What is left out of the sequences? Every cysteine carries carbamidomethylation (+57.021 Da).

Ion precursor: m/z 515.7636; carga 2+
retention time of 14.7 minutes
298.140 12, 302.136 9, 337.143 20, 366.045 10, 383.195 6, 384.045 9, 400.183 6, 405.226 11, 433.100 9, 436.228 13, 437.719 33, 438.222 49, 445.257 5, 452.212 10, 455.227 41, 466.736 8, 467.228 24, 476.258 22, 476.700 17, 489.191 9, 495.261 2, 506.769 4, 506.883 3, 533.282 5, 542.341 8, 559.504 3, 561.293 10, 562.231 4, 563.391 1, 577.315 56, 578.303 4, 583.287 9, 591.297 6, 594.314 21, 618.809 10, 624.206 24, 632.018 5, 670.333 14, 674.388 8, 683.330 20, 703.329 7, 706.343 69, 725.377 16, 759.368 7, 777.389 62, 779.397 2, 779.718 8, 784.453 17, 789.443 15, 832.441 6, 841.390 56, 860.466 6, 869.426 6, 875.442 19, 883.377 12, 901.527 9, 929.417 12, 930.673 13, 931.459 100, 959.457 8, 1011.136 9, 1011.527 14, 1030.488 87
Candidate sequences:
1. VGPAETAVMR | secure, 99%
Molecular formula: C43H75N13O14S
Share of listed intensity explained: 36%
Backbone bonds with an ion: 8 of 9
Organism: Periconia digitata
Observed mass: 1029.513 Da
Termini: one end was not made by the enzyme
Peak annotations:
* 298.140 = internal PAE
* 405.226 = y_3
* 437.719 = y_8++
* 476.258 = y_4
* 506.769 = prec-H2O++
* 577.315 = y_5
* 706.343 = y_6
* 725.377 = b_8
* 759.368 = y_7-H2O
* 777.389 = y_7
* 931.459 = y_9

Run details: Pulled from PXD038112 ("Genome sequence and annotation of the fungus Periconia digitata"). The sample under study is from Periconia digitata. Recorded for this sample: strain: Y3 (CNCM I-4278); material: mycelium. Enzyme: trypsin. The instrument was timsTOF Pro.